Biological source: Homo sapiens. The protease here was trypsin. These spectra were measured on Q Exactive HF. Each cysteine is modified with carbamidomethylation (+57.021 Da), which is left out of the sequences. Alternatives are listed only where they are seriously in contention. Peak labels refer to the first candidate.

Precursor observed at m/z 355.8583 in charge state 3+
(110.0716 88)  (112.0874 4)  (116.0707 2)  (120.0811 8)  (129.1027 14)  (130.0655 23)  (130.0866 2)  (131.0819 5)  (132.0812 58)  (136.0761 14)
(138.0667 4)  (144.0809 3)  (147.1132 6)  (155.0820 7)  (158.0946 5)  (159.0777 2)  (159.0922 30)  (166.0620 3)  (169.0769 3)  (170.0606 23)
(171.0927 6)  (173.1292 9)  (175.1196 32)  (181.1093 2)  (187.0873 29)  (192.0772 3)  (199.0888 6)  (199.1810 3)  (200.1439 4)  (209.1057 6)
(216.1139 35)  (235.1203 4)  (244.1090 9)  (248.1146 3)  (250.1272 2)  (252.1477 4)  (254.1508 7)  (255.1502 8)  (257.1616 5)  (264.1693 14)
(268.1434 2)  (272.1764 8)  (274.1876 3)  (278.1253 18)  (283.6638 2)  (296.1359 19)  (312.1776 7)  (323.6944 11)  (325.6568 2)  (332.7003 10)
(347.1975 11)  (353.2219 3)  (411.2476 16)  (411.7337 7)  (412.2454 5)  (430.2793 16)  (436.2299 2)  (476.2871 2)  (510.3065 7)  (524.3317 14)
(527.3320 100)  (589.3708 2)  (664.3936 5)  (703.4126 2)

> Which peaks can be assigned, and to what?
175.1196 y1, 274.1876 y2, 430.2793 y4, 527.3320 y5, 264.1693 y5^2+, 664.3936 y6, 332.7003 y6^2+, 411.7337 y8^2+, 244.1090 b2, 158.0946 y1-17, 257.1616 y2-17, 510.3065 y5-17, 216.1139 a2, 131.0819 internal SA-28, 155.0820 internal PG, 159.0777 internal SA, 181.1093 internal AH-28, 209.1057 internal AH, 235.1203 internal HP, 254.1508 internal PGV, 278.1253 internal SAH-18, 296.1359 internal SAH, 353.2219 internal PGVV, 110.0716 imm H, 112.0874 imm R-17, 159.0922 imm W

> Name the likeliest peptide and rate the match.
GWSAHPGVVR, probability 0.99

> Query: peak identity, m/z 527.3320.
The ion y5 accounts for m/z 527.3320: the last 5 residues (PGVVR), charge 1+.

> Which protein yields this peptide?
Aldehyde dehydrogenase family 16 member A1 (ALDH16A1, Q8IZ83), residues 92 to 101.

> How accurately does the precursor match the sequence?
Taking 355.8578 as the calculated m/z, the error equals +1.4 ppm.

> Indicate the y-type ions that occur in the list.
y1, y2, y4, y5, y6 and y8.